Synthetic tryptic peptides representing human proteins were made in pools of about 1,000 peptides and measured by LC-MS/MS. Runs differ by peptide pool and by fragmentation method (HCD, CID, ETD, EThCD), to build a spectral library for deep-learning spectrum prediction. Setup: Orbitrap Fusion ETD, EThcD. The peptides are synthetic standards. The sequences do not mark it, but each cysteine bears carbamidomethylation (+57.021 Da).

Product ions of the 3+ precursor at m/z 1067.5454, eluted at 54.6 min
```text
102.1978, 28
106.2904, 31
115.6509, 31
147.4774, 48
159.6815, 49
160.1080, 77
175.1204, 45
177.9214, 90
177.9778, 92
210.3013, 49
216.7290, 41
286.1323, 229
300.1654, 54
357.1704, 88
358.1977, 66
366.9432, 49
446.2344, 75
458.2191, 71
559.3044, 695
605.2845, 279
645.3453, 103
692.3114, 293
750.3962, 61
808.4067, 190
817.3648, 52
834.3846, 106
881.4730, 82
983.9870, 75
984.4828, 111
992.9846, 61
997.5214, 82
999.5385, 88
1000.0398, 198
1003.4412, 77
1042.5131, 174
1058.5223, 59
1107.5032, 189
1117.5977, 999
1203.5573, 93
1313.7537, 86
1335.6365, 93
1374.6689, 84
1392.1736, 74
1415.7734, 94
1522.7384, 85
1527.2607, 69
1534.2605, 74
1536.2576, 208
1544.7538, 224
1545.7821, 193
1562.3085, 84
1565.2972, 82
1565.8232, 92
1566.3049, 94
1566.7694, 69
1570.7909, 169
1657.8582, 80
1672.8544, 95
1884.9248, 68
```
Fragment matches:
y1: 175.1204
c2: 286.1323
c3: 357.1704
z3: 358.1977
z4+H: 446.2344
c4: 458.2191
y10^2: 559.3044
c5: 605.2845
z6: 645.3453
c6: 692.3114
z7: 808.4067
b8: 817.3648
c8: 834.3846
b19-H2O^2: 983.9870
b19-NH3^2: 984.4828
b19^2: 992.9846
y19^2: 999.5385
y19^2+i: 1000.0398
b9: 1003.4412
b20^2: 1042.5131
c10: 1107.5032
y10: 1117.5977
b11: 1203.5573
z12: 1313.7537
c13: 1374.6689
z29^2: 1527.2607
c15: 1544.7538
z15: 1657.8582
c16: 1672.8544
Sequence: MHATFSAAWSLPGLGQDTLVPPVYTVSQAR
Probability: 99%
Modified residues: none; Formula: C145H222N38O42S; Explained intensity: 68%; Bonds covered: 20 of 29; Precursor neutral mass: 3199.614 Da; Residues whose order the peaks leave open: P12-G13, L14-G15, D17-T18, P21-V23, T25-S27, Q28-A29